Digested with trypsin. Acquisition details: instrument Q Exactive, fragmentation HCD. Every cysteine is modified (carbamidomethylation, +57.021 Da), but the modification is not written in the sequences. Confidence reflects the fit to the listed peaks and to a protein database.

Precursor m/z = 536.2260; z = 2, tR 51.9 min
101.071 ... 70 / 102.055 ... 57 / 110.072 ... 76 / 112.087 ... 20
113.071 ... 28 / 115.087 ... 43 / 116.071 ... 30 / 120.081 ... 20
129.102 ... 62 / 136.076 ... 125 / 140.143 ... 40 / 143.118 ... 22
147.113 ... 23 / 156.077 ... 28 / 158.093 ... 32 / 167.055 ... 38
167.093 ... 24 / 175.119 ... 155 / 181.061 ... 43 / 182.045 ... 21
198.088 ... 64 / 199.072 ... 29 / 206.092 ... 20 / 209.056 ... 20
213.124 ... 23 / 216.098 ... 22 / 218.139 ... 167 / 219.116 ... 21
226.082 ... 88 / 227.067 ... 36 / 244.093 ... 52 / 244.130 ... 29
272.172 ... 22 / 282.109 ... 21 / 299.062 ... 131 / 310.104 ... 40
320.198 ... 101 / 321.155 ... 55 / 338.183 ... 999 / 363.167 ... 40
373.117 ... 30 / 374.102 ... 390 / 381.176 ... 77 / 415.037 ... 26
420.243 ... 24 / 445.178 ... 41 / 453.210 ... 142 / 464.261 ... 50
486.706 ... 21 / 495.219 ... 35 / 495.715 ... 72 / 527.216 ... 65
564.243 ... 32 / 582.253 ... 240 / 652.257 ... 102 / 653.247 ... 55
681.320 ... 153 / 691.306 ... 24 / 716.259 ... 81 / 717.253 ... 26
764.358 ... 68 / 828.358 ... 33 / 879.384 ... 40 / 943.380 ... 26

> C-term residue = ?
Arginine (R).

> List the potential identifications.
* QDM(ox)VEDYR	confident, 99%

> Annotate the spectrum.
| m/z | ion |
|---|---|
| 338.183 | y(2) |
| 374.102 | b(3)-NH3 |
| 582.253 | y(4) |
| 175.119 | y(1) |
| 681.320 | y(5) |
| 453.210 | y(3) |
| 136.076 | immonium Y |
| 226.082 | b(2)-H2O |
| 716.259 | b(6)-H2O |
| 101.071 | a(1) |
| 764.358 | y(6)-CH4SO |
| 527.216 | precursor-H2O^2+ |
| 102.055 | immonium E |
| 321.155 | y(2)-NH3 |
| 244.093 | b(2) |
| 879.384 | y(7)-CH4SO |
| 227.067 | b(2)-NH3 |
| 828.358 | y(6) |
| 158.093 | y(1)-NH3 |
| 564.243 | y(4)-H2O |
| 373.117 | b(3)-H2O |
| 943.380 | y(7) |
| 216.098 | a(2) |
| 112.087 | immonium R-NH3 |

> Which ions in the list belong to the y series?
y1, y2, y3, y4, y5, y6 and y7.

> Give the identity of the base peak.
The peak at m/z 338.183 comes from y(2), that is, the last 2 residues (YR), charge 1+.

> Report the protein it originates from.
Keratin, type II cytoskeletal 1 (KRT1, P04264), residues 260 to 267.